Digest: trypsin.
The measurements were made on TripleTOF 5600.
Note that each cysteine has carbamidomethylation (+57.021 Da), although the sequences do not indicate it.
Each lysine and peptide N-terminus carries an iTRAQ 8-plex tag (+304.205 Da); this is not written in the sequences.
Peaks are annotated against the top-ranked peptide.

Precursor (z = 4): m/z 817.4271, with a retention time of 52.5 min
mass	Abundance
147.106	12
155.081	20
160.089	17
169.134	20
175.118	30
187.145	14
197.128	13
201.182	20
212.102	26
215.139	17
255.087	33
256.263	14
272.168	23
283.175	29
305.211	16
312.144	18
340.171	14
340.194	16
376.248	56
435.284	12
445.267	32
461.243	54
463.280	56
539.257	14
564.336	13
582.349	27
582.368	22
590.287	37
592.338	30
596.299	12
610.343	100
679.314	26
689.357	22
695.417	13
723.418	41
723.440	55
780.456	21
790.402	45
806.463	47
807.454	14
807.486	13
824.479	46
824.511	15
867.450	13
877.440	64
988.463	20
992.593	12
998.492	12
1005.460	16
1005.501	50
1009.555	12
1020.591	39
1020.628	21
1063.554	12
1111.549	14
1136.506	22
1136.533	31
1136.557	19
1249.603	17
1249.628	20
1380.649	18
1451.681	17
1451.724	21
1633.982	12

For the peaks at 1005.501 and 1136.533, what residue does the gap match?
Gap of 131.032 observed, consistent with residue mass 131.040 for methionine (M).

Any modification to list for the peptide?
Negative.

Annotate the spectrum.
- y1, 175.118
- y4, 461.243
- y5, 590.287
- y6, 689.357
- y7, 790.402
- y8, 877.440
- y9, 1005.501
- y10, 1136.533
- y11, 1249.628
- y12, 1380.649
- y13, 1451.681
- b1, 376.248
- b2, 463.280
- b3, 610.343
- b4, 723.440
- b5, 824.479
- b7, 1020.591
- y9-17, 988.463
- b2-18, 445.267
- b3-18, 592.338
- b5-18, 806.463
- a2, 435.284
- a3, 582.349
- int. PG, 155.081
- int. PV-28, 169.134
- int. IT-28, 187.145
- int. PV, 197.128
- int. PGG, 212.102
- int. IT, 215.139
- intact tag, 305.211

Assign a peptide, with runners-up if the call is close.
ASFITPVPGGVGPMTVAMLMQSTVESAQR
Confidence in the match: almost certain
Also possible: none close

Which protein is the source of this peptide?
C-1-tetrahydrofolate synthase, cytoplasmic (Mthfd1, Q922D8), residues 265 to 293.

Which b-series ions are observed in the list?
b1, b2, b3, b4, b5 and b7.

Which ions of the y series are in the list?
y1, y4, y5, y6, y7, y8, y9, y10, y11, y12 and y13.

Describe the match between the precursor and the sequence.
Theoretical m/z 817.4277; mass error -0.7 ppm.